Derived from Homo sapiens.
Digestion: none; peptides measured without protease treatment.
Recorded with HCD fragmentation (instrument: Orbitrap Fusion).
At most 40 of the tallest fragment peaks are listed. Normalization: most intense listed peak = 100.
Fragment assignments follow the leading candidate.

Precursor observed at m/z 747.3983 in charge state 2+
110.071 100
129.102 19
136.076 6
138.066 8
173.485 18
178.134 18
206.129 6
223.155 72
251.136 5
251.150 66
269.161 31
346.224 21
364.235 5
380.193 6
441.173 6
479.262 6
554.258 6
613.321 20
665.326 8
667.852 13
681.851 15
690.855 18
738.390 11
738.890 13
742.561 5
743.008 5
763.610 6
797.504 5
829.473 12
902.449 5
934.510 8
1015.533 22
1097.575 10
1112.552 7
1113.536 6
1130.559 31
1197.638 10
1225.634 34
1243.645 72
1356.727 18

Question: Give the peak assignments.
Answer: y2 = 269.161 | y6 = 829.473 | y8 = 1015.533 | y9 = 1130.559 | y10 = 1243.645 | y11 = 1356.727 | b2 = 251.150 | b3 = 364.235 | b4 = 479.262 | b6 = 665.326 | b8 = 934.510 | b9 = 1097.575 | b10 = 1225.634 | b10^2 = 613.321 | b11^2 = 681.851 | y3-17 = 380.193 | y9-18 = 1112.552 | y9-17 = 1113.536 | b3-18 = 346.224 | a2 = 223.155 | a10 = 1197.638 | p-18^2 = 738.390 | p-17^2 = 738.890 | Imm-H = 110.071 | Imm-Y = 136.076

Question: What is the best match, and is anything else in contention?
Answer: HLIDADRIYQHL
Reliability: confident